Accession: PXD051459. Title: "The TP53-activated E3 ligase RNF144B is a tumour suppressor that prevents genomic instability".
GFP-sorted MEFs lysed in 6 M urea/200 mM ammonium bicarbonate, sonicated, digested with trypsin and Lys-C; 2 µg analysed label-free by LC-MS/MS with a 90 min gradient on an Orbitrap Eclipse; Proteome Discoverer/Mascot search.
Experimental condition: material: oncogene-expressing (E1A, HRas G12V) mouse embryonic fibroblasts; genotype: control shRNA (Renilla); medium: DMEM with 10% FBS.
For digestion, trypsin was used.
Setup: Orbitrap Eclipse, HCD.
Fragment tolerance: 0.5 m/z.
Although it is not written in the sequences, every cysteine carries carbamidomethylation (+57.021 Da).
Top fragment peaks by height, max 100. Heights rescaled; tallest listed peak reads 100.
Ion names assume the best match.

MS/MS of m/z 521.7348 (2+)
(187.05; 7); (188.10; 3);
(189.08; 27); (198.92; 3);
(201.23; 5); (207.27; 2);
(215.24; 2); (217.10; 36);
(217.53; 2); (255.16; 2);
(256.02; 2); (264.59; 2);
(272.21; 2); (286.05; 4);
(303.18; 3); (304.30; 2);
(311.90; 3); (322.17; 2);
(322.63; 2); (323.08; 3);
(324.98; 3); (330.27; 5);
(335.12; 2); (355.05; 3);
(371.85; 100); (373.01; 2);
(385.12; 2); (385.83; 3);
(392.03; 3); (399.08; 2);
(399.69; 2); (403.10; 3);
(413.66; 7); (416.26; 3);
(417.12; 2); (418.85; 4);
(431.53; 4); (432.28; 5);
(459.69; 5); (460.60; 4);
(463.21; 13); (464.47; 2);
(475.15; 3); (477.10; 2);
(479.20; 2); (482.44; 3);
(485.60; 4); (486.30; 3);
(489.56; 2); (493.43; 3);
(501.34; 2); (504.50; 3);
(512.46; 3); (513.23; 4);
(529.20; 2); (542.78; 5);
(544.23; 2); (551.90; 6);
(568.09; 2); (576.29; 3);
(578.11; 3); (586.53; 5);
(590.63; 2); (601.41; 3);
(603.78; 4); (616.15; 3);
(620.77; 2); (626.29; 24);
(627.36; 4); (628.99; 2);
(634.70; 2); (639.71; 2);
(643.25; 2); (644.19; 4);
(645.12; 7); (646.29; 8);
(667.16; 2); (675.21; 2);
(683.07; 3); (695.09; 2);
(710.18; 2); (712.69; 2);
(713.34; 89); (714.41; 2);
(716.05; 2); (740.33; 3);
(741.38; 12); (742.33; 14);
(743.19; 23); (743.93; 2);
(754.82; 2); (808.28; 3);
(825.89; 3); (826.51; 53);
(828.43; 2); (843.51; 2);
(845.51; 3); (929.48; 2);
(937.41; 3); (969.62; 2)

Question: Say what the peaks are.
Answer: {"303.18": "y2 +QR", "463.21": "y3 +C", "626.29": "y4 +Y", "713.34": "y5 +S", "826.51": "y6 +I", "217.10": "b2 +SE", "330.27": "b3 +I", "740.33": "b6 +SYC", "937.41": "y7-H2O", "189.08": "a2", "627.36": "y4 iso1", "714.41": "y5 iso1"}

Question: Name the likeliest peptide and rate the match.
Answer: SEISYCQR
Chance of being right: 0.99
Runners-up: none